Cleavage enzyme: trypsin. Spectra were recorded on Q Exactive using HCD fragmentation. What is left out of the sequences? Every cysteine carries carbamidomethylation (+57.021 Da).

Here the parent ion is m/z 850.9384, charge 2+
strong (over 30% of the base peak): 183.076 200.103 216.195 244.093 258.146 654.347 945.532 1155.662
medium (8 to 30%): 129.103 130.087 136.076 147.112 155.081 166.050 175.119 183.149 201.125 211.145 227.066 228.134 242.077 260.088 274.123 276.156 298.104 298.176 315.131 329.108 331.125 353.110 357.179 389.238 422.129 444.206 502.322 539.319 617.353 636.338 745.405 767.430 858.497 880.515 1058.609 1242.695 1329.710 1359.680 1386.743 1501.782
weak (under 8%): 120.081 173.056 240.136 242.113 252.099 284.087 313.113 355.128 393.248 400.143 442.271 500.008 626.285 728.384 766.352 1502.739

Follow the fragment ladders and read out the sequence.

The precursor's neutral mass is 1699.862 Da, given m/z 850.9384 and charge 2+.

From a start of water plus a proton (19.018), the y ions read from the C-terminal end:
y1 147.112: +128.094 = K
y2 276.156: +129.044 = E
y3 389.238: +113.082 = L/I
y4 502.322: +113.084 = L/I
y5 617.353: +115.031 = D
y6 745.405: +128.052 = Q
y7 858.497: +113.092 = L/I
y8 945.532: +87.035 = S
y9 1058.609: +113.077 = L/I
y10 1155.662: +97.053 = P
y11 1242.695: +87.033 = S
y12 1329.710: +87.015 = S
y13 1386.743: +57.033 = G
y14 1501.782: +115.039 = D
MH+ - last y ion: 199.09 = a gap that could be A + Q

b-ion series, N-terminus onward, starting at 1.007 (a proton):
b2 200.103: +199.096 = a gap that could be A + Q
b3 315.131: +115.028 = D

Reading, N- to C-terminus: <gap 199.096>DGSSPLSLQDLLEK (unresolved stretches are given as masses). Any L could be I.

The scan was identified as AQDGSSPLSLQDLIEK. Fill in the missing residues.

199.096: AQ, 199.096 by calculation
Total: 1699.863 Da calculated, 1699.862 Da from the precursor.

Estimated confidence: 99%
Peaks accounted for:
m/z 129.103: y1-H2O
m/z 130.087: y1-NH3
m/z 147.112: y1
m/z 173.056: int(DG)
m/z 183.076: b2-NH3
m/z 183.149: int(PL-CO)
m/z 200.103: b2
m/z 201.125: int(LS)
m/z 211.145: int(PL)
m/z 242.077: int(DGS-H2O)
m/z 244.093: int(QD)
m/z 258.146: y2-H2O
m/z 260.088: int(DGS)
m/z 276.156: y2
m/z 298.104: b3-NH3
m/z 298.176: int(SPL)
m/z 315.131: b3
m/z 355.128: b4-NH3
m/z 357.179: int(LQD)
m/z 389.238: y3
m/z 444.206: int(SLQD)
m/z 502.322: y4
m/z 539.319: int(PLSLQ)
m/z 617.353: y5
m/z 654.347: int(PLSLQD)
m/z 728.384: y6-NH3
m/z 745.405: y6
m/z 858.497: y7
m/z 945.532: y8
m/z 1058.609: y9
m/z 1155.662: y10
m/z 1242.695: y11
m/z 1329.710: y12
m/z 1386.743: y13
m/z 1501.782: y14